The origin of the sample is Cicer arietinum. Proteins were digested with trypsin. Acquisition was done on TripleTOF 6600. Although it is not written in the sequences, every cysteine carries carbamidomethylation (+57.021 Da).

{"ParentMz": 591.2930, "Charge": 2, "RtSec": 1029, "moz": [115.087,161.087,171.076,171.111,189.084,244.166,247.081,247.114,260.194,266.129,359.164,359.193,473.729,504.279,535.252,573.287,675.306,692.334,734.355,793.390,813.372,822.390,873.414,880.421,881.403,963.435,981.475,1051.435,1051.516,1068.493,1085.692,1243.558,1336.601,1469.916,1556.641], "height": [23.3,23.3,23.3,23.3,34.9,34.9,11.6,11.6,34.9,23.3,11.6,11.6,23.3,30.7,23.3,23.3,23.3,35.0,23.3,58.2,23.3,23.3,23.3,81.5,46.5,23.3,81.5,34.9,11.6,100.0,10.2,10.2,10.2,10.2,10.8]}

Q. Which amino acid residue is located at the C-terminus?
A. Lysine, written K.

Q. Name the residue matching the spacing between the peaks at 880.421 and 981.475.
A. Here the gap is 101.054, a match for threonine (T) with its residue mass of 101.048.

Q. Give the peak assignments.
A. {"y2 +IK": 260.194, "y6": 692.334, "y7 +T": 793.390, "y8 +S": 880.421, "y9 +T": 981.475, "y10 +S": 1068.493, "y6-NH3": 675.306}

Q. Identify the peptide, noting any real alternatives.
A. ISTSTNCASIK (firm)

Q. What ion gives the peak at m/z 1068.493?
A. m/z: 1068.493 | Ion: y10 | Description: the last 10 residues (STSTNCASIK), charge 1+

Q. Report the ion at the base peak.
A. It is y10 at m/z 1068.493: the last 10 residues (STSTNCASIK), charge 1+.